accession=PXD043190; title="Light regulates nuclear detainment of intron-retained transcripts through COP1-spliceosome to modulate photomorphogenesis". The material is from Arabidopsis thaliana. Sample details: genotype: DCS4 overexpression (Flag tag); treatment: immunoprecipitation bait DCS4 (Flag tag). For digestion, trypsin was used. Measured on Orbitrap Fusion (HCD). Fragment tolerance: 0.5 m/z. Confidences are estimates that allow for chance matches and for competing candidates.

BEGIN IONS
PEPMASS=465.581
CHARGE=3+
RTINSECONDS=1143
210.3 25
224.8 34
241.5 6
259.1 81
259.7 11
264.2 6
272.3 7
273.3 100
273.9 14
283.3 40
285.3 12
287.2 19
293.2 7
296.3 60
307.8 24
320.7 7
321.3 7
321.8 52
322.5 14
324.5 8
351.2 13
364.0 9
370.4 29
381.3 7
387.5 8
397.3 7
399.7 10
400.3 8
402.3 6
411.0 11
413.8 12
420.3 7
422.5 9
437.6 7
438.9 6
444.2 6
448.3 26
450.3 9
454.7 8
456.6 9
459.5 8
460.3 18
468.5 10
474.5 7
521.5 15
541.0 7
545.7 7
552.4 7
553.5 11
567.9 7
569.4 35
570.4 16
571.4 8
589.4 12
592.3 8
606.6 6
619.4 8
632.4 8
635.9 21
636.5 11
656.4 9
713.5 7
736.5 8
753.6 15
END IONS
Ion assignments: y3 +PGN at 287.2, y6 +PGK at 569.4, y6^2 at 285.3, y7 +S at 656.4, y8 +P at 753.6, y10^2 +PP at 474.5, b3 +GHR at 351.2, b4 +P at 448.3, b4^2 at 224.8, b5^2 +P at 273.3, b6^2 +P at 321.8, b8^2 +PS at 413.8, y6-NH3 at 552.4, b7^2 or b11^3 at 370.4, y6+i at 570.4
Ranking:
- GHRPPPPSPGKPGN (0.99)
Monoisotopic mass: 1393.7215 Da | Backbone bonds with an ion: 7 of 13 | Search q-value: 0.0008 | Protein match: Glycerol-3-phosphate 2-O-acyltransferase 4 (GPAT4, Q9LMM0) | Specificity: one end was not made by the enzyme | Order not fixed by the main ion series: G1-R3, P9-K11, P12-N14